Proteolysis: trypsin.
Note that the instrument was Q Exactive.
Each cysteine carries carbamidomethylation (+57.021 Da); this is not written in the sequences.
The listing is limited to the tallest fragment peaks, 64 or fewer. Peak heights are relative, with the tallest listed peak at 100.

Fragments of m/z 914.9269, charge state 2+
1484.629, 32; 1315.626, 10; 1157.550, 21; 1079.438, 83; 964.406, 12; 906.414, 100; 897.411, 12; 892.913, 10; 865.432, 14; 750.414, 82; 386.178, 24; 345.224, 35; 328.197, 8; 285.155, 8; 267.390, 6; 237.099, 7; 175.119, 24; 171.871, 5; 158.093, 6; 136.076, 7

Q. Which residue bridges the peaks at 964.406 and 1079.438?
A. The gap is 115.032, which matches aspartate (D), residue mass 115.027.

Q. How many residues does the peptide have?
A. Its length is 15 residues.

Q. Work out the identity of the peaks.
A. 906.414 p-17^2, 1079.438 b9, 750.414 y6, 345.224 y3, 1484.629 b12, 175.119 y1, 386.178 b3, 1157.550 y9, 964.406 b8, 1315.626 y11, 328.197 y3-17, 136.076 immonium Y, 158.093 y1-17

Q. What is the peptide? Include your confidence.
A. {"NRDQGTYEDYLEGLR": "99%"}

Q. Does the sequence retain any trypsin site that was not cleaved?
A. After R2; 1 in total.

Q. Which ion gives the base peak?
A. mz=906.414; ion=p-17^2; description=the whole peptide after loss of ammonia

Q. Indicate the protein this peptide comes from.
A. Myosin light chain 6B (Myl6b, Q8CI43), residues 136 to 150.